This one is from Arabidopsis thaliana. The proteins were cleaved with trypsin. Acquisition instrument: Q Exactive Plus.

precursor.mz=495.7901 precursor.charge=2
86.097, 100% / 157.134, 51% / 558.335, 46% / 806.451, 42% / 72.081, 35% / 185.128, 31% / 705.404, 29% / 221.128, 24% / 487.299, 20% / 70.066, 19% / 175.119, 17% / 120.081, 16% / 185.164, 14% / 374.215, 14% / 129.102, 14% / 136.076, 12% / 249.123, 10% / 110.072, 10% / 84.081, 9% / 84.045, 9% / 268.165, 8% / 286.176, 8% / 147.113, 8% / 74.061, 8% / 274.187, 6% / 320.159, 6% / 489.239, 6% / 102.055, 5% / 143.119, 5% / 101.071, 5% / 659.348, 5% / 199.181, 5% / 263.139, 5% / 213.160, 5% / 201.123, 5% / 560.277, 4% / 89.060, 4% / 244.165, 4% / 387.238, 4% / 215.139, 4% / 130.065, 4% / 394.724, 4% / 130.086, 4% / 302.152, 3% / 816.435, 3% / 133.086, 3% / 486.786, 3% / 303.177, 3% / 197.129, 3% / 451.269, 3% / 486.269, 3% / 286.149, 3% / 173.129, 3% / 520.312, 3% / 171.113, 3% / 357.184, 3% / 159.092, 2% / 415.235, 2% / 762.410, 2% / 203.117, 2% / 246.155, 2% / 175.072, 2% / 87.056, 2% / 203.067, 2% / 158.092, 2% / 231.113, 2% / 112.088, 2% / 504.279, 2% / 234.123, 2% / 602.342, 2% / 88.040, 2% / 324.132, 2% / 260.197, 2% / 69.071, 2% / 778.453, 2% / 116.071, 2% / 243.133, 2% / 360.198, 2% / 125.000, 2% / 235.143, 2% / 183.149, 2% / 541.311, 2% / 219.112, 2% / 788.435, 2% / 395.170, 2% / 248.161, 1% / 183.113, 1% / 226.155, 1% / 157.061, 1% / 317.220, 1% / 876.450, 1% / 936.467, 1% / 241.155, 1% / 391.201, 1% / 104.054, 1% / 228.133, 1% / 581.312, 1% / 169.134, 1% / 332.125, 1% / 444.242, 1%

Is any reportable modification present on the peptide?
No.

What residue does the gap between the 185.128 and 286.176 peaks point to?
Observed difference: 101.048. Matching residue: threonine (T). Residue mass: 101.048.

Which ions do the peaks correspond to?
175.12 → y_1
303.18 → y_2
374.22 → y_3
487.30 → y_4
558.34 → y_5
705.40 → y_6
806.45 → y_7
185.13 → b_2
286.18 → b_3
504.28 → b_5
158.09 → y_1-NH3
286.15 → y_2-NH3
357.18 → y_3-NH3
541.31 → y_5-NH3
788.44 → y_7-H2O
394.72 → y_7-H2O 2+
451.27 → y_8-H2O 2+
268.17 → b_3-H2O
415.24 → b_4-H2O
486.27 → b_5-H2O
157.13 → a_2
486.79 → precursor-H2O 2+
197.13 → internal-LT-H2O
215.14 → internal-LT
219.11 → internal-FA
221.13 → internal-TF-CO
231.11 → internal-TF-H2O
249.12 → internal-TF
302.15 → internal-TFA-H2O
320.16 → internal-TFA
74.06 → imm(T)
84.05 → imm(Q-NH3)
86.10 → imm(L/I)
101.07 → imm(Q)
112.09 → imm(R-NH3)
120.08 → imm(F)

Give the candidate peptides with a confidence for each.
ALTFALAQR (0.99)

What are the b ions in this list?
b2, b3 and b5.